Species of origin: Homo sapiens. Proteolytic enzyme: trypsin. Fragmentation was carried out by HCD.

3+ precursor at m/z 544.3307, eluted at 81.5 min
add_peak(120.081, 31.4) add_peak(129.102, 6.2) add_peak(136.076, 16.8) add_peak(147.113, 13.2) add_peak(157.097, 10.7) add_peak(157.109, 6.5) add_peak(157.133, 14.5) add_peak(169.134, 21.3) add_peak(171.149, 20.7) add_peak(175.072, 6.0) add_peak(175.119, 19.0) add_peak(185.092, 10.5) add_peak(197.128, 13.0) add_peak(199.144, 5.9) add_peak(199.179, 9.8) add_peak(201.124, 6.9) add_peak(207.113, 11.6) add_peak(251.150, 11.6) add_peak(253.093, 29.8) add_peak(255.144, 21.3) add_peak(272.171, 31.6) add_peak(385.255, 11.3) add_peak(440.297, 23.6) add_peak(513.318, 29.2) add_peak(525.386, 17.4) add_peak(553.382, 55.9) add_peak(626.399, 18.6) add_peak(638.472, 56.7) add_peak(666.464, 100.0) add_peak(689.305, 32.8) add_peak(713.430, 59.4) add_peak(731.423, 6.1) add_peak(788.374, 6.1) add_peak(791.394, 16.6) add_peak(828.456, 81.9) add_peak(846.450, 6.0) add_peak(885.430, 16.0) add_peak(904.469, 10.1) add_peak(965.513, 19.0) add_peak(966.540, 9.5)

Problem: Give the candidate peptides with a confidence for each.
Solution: RLGLLLHDSIQIPR 99%

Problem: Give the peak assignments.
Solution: 157.11 = y1-H2O, 175.12 = y1, 201.12 = SI internal, 251.15 = LH internal, 253.09 = HD internal, 255.14 = y2-NH3, 272.17 = y2, 385.26 = y3, 440.30 = b4, 513.32 = y4, 525.39 = a5, 553.38 = b5, 626.40 = y5, 638.47 = a6, 666.46 = b6, 713.43 = y6, 828.46 = y7, 965.51 = y8

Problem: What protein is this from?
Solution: Dystrophin (DMD, P11532), residues 3233 to 3246.

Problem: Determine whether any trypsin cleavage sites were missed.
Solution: Missed cleavage count: 1; located after R1.